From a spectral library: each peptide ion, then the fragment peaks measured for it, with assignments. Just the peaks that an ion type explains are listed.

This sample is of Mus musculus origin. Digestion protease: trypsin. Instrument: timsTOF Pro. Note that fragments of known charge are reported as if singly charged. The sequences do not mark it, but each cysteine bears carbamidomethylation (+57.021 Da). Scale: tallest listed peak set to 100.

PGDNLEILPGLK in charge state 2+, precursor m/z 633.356
1111.640:21 y10,
1006.537:12 b10,
882.569:8 y8,
852.456:34 b8,
834.450:8 b8-H2O,
824.459:24 a8,
769.477:54 y7,
739.364:22 b7,
722.328:32 b7-NH3,
626.266:71 b6,
598.286:17 a6,
527.357:27 y5,
414.267:100 y4,
270.108:26 b3
ID confidence: 99%

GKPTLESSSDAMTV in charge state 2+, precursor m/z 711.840
1305.595:25 b13,
1287.583:14 b13-H2O,
1237.558:5 y12,
1219.546:24 y12-H2O,
1204.550:64 b12,
1186.538:10 b12-H2O,
1073.506:100 b11,
1055.494:8 b11-H2O,
1045.510:14 a11,
1021.448:4 y10-H2O,
1002.471:40 b10,
984.457:8 b10-H2O,
908.361:4 y9-H2O,
887.443:4 b9,
800.412:6 b8,
779.323:4 y8-H2O,
695.369:3 b7-H2O,
626.347:16 b6,
609.327:3 b6-NH3,
598.352:3 a6,
528.259:10 b11-H2O 2+,
497.302:10 b5,
441.230:13 internal PTLE,
384.221:3 b4,
350.169:4 y3,
332.160:4 y3-H2O,
219.131:6 y2
ID confidence: 99%

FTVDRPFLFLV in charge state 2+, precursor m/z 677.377
1206.688:7 y10,
1123.591:100 b9,
1105.646:14 y9,
1095.599:31 a9,
976.533:87 b8,
948.533:40 a8,
864.441:22 b7 isotope,
863.443:21 b7,
845.420:6 b7-H2O,
668.867:4 precursor-NH3 2+,
619.318:19 b5,
553.302:6 b9-H2O 2+,
479.767:5 b8-H2O 2+,
249.123:6 b2,
231.112:7 b2-H2O,
221.126:11 a2
ID confidence: 99%

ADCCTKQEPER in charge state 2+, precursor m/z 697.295
1393.583:100 precursor,
1207.517:12 y9,
1047.486:5 y8,
993.376:5 b8,
975.362:4 b8-H2O,
887.456:4 y7,
864.332:3 b7,
688.287:4 precursor-H2O 2+,
658.315:9 y5,
530.260:3 y4,
401.214:7 y3,
347.098:1 b3
ID confidence: 99%

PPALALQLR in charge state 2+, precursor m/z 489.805
978.605:51 precursor,
881.552:88 y8,
864.528:7 y8-NH3,
784.504:100 y7,
713.466:41 y6,
600.381:56 y5,
594.361:5 internal PALALQ,
563.345:11 b6,
529.341:8 y4,
441.284:3 y8 2+,
379.232:13 b4,
288.201:11 y2,
242.150:8 internal LQ
ID confidence: 99%